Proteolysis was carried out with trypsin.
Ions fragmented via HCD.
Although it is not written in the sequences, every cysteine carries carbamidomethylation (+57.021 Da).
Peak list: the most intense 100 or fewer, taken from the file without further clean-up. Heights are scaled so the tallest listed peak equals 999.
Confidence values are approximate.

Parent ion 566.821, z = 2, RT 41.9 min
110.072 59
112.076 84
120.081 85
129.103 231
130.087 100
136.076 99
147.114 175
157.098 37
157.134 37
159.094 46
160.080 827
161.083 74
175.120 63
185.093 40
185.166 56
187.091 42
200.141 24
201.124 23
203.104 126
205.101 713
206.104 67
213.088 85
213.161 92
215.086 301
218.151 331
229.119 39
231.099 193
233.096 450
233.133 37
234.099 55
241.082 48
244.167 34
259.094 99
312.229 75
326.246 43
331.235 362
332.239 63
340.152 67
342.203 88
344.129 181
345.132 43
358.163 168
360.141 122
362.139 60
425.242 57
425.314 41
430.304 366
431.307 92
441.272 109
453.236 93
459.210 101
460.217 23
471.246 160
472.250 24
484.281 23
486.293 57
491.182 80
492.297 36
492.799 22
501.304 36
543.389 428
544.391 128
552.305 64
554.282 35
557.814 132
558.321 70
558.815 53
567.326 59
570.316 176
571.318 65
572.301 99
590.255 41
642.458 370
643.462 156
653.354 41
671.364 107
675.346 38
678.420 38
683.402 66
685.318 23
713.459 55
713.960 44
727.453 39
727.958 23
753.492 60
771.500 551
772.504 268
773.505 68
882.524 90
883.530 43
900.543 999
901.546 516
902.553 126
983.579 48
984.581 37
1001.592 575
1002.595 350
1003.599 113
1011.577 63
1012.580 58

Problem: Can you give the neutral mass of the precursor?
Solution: 1131.627 Da; that is (m/z − 1.00728) times 2.

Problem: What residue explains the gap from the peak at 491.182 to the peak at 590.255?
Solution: With a residue mass of 99.068, valine (V) matches the gap of 99.073.

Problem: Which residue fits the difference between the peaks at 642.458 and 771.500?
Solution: The gap equals 129.042 and corresponds to glutamate (E), which has a residue mass of 129.043.

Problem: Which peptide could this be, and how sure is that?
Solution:
  MTEEVIVIAK (99%)

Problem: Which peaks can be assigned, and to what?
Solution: 129.103 y1-H2O; 130.087 y1-NH3; 147.114 y1; 185.166 int(VI-CO); 200.141 y2-H2O; 201.124 y2-NH3; 203.104 int(TE-CO); 205.101 a2; 206.104 a2 isotope; 213.088 int(TE-H2O); 213.161 int(VI); 215.086 b2-H2O; 218.151 y2; 229.119 int(EV); 231.099 int(TE); 233.096 b2; 234.099 b2 isotope; 241.082 int(EE-H2O); 259.094 int(EE); 312.229 int(VIV); 326.246 int(IVI); 331.235 y3; 332.239 y3 isotope; 340.152 int(EEV-H2O); 342.203 int(EVI); 344.129 b3-H2O; 345.132 b3-H2O isotope; 358.163 int(EEV); 360.141 int(TEE); 362.139 b3; 425.314 int(VIVI); 430.304 y4; 431.307 y4 isotope; 441.272 int(EVIV); 459.210 int(TEEV); 460.217 int(TEEV) isotope; 471.246 int(EEVI); 472.250 int(EEVI) isotope; 491.182 b4; 492.297 y9-H2O++; 492.799 y9-H2O++ isotope; 501.304 y9++; 543.389 y5; 544.391 y5 isotope; 557.814 p-H2O++; 590.255 b5; 642.458 y6; 643.462 y6 isotope; 685.318 b6-H2O; 753.492 y7-H2O; 771.500 y7; 772.504 y7 isotope; 773.505 y7 2nd isotope; 900.543 y8; 901.546 y8 isotope; 902.553 y8 2nd isotope; 983.579 y9-H2O; 984.581 y9-H2O isotope; 1001.592 y9; 1002.595 y9 isotope; 1003.599 y9 2nd isotope

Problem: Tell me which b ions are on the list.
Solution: b2, b3, b4 and b5.

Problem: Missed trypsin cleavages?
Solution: No, none.

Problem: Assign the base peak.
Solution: That's y8 at m/z 900.543, in other words the last 8 residues (EEVIVIAK), charge 1+.

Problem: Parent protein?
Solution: Cytoplasmic protein NCK2 (NCK2, O43639), residues 1 to 10.